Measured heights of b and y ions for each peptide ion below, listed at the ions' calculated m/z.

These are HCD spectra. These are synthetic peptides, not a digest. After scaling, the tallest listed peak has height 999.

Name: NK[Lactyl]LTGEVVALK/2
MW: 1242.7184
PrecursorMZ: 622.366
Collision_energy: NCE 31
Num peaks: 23
147.113 180 y1
260.197 89 y2
315.166 999 b2
331.234 173 y3
358.185 8 b6²⁺
407.719 2 b7²⁺
428.250 208 b3
430.302 96 y4
457.253 16 b8²⁺
465.287 3 y9²⁺
529.298 42 b4
529.371 53 y5
565.345 9 y10²⁺
586.320 7 b5
658.413 24 y6
715.362 15 b6
715.435 215 y7
814.430 22 b7
816.483 500 y8
913.499 12 b8
929.567 571 y9
984.536 3 b9
1129.683 1 y10

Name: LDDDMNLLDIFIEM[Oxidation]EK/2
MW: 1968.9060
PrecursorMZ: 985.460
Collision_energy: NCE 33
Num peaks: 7
147.113 660 y1
229.118 568 b2
459.172 475 b4
552.233 534 y4
812.386 690 y6
1040.497 815 y8
1153.581 999 y9

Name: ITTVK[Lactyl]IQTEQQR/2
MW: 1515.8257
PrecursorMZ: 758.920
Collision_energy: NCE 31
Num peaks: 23
175.119 300 y1
215.139 168 b2
303.178 118 y2
316.187 125 b3
415.255 204 b4
431.236 206 y3
551.796 119 y8²⁺
560.279 199 y4
601.330 45 y9²⁺
615.371 98 b5
651.854 12 y10²⁺
661.326 403 y5
671.864 5 b11²⁺
702.378 16 y11²⁺
728.455 22 b6
789.385 937 y6
856.514 14 b7
902.469 999 y7
1102.585 923 y8
1201.654 201 y9
1302.701 251 y10
1342.721 4 b11
1403.749 37 y11

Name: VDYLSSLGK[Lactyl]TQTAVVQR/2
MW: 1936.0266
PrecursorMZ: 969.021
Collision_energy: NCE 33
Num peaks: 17
175.119 189 y1
215.103 109 b2
303.178 135 y2
378.166 264 b3
402.246 242 y3
491.250 40 b4
501.314 86 y4
572.352 128 y5
578.282 32 b5
673.399 119 y6
801.458 126 y7
902.505 386 y8
1102.621 178 y9
1159.643 999 y10
1272.727 260 y11
1359.759 225 y12
1446.791 465 y13

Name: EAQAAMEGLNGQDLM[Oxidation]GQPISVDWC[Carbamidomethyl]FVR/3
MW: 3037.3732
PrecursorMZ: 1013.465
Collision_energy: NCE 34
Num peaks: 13
175.119 302 y1
201.087 53 b2
329.146 134 b3
400.183 75 b4
421.256 68 y3
471.220 154 b5
602.260 109 b6
788.324 65 b8
901.408 320 b9
1284.588 999 y22²⁺
1320.106 512 y23²⁺
1463.710 131 y12
1575.678 208 b15

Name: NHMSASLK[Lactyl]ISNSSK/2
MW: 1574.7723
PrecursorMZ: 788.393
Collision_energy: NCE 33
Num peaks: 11
147.113 638 y1
234.145 999 y2
321.177 504 y3
522.252 945 y5
628.309 82 b11²⁺
731.372 519 y13²⁺
1054.535 524 b9
1141.567 67 b10
1255.610 139 b11
1342.642 163 b12
1429.674 101 b13

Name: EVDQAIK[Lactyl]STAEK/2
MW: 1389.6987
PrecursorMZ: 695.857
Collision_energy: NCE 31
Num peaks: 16
147.113 610 y1
229.118 506 b2
276.155 286 y2
344.145 61 b3
347.193 237 y3
448.240 190 y4
472.204 39 b4
472.240 64 b8²⁺
535.272 436 y5
543.241 107 b5
735.388 980 y6
848.472 999 y7
919.509 689 y8
1047.568 220 y9
1115.558 30 b10
1162.595 275 y10

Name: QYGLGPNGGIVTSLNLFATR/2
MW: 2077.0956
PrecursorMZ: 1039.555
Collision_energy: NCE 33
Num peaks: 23
175.119 267 y1
276.167 81 y2
292.129 180 b2
347.204 177 y3
349.151 318 b3
462.235 64 b4
494.272 201 y4
519.256 58 b5
607.356 139 y5
721.399 178 y6
780.431 35 y15²⁺
834.483 148 y7
921.515 358 y8
1022.563 945 y9
1121.631 999 y10
1234.715 236 y11
1291.737 316 y12
1348.758 524 y13
1462.801 149 y14
1559.854 416 y15
1616.875 519 y16
1729.960 60 y17
1786.981 101 y18

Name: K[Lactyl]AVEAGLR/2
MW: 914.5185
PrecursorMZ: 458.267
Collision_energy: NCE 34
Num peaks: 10
175.119 208 y1
272.160 198 b2
288.203 54 y2
371.229 116 b3
416.262 165 y4
500.271 4 b4
545.304 390 y5
628.330 10 b6
644.373 999 y6
715.410 907 y7